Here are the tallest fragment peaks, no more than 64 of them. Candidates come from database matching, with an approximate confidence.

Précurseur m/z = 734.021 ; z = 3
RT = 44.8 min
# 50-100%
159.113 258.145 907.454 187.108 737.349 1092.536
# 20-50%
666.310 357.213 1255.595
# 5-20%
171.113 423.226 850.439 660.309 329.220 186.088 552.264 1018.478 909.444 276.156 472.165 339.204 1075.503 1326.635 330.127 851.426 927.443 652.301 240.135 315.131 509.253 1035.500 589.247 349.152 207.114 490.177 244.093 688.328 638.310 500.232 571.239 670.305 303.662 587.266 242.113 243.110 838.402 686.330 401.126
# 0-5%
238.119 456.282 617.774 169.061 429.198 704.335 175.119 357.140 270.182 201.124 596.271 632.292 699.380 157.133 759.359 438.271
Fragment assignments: y_2 +EK = 276.156 | y_3 +F = 423.226 | y_4 +E = 552.264 | y_5 +N = 666.310 | y_6 +A = 737.349 | y_7 +L = 850.439 | y_8 +G = 907.454 | y_10 +GQ = 1092.536 | y_11 +Y = 1255.595 | y_12 +A = 1326.635 | b_2 +SV = 187.108 | b_3 +A = 258.145 | b_4 +V = 357.213 | b_5 +V = 456.282 | b_7 +DD = 686.330 | y_9-NH3 = 1018.478 | y_9-H2O²⁺ = 509.253 | y_10-NH3 = 1075.503 | b_3-H2O = 240.135 | b_4-H2O = 339.204 | b_5-H2O = 438.271 | b_10-H2O = 927.443 | a_2 = 159.113 | a_4 = 329.220 | internal-VA = 171.113 | internal-GQ = 186.088 | internal-GQG = 243.110 | internal-NE = 244.093 | internal-VAV = 270.182 | internal-ANE = 315.131 | internal-YGQ = 349.152 | internal-VVDD = 429.198
Top hit: SVAVVDDSTAYGQGLANEFEK, 99%
Modifications: none | Molecular formula: C95H146N24O36 | Calculated mass: 2199.0332 Da | Cleavages seen: 15 of 20 | Stretches of unproven order: S1-V2, S8-T9, G12-Q13, E20-K21

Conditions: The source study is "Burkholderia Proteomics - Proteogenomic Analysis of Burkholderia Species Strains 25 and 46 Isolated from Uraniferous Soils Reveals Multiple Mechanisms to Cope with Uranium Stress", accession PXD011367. Sample from Burkholderia sp. H5.7(2011). Cell pellets lysed in SDS buffer with freeze-thaw and bead beating; SDS-PAGE lanes cut into four sections, in-gel trypsin digestion; nanoLC C18 60 min gradient, Q Exactive HF data-dependent MS/MS; three technical replicates. Sample details: strain: SRS-46; genome: SAMN08567954; material: cells; treatment: untreated (no uranium); dose: 0 µM uranium; time: 1 day; medium: 4 M medium with 0.04% yeast extract. Digestion was done with trypsin.